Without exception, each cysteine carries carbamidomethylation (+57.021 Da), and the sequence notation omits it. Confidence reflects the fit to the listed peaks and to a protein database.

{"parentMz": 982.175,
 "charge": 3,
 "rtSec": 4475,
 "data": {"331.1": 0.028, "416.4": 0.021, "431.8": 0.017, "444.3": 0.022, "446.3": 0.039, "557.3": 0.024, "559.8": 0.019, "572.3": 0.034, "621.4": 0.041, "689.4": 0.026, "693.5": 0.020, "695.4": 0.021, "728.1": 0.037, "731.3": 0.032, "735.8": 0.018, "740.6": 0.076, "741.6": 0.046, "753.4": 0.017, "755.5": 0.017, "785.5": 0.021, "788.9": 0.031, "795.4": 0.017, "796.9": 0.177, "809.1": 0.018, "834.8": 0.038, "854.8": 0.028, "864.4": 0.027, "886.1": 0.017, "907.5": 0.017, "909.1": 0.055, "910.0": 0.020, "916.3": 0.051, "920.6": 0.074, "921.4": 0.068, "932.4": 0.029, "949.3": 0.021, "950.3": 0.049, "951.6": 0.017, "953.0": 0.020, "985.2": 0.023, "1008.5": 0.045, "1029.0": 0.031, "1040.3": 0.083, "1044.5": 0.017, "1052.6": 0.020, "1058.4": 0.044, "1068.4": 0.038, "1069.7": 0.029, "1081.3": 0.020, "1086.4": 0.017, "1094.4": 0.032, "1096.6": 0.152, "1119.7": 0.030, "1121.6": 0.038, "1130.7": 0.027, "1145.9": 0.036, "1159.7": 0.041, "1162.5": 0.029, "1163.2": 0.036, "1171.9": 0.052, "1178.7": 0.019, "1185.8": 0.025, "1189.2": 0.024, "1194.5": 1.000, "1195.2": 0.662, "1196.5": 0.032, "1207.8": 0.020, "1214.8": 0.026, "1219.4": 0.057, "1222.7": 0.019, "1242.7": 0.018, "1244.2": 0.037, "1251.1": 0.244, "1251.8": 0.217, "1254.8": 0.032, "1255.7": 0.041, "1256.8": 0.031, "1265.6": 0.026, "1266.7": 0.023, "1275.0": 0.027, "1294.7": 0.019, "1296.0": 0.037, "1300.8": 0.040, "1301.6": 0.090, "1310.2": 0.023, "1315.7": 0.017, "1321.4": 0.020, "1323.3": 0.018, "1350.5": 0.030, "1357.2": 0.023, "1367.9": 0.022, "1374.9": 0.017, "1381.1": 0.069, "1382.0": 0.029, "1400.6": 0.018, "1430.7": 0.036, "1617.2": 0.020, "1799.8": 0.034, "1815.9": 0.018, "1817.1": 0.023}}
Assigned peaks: 444.3 [b4], 557.3 [b5], 796.9 [y21^3+], 909.1 [y16^2+], 1040.3 [y18^2+], 1068.4 [y9], 1096.6 [y19^2+], 1194.5 [y21^2+], 1196.5 [y10], 1251.1 [y22^2+], 1300.8 [y23^2+], 1430.7 [y12], 1817.1 [y16]
First choice: IACVLPVLM(ox)DGIQ(deam)SHPQKPFYTVGEK (prob. 60%); or IACVLPVLM(ox)DGIQSHPQ(deam)KPFYTVGEK (prob. 20%)
From protein: Complement component C7 (C7, P10643)
Protein positions: 629-654
Protein's organism: Homo sapiens
Precursor neutral mass: 2943.503 Da

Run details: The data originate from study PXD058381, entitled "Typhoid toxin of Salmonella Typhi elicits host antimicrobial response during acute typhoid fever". In terms of species, the sample is from Homo sapiens. The sample: material: blood plasma, immunodepleted of 14 abundant proteins. Enzyme: trypsin. Mass spectrometer: LTQ Orbitrap Elite. Fragmentation method: CID. Fragment tolerance: 0.5 m/z.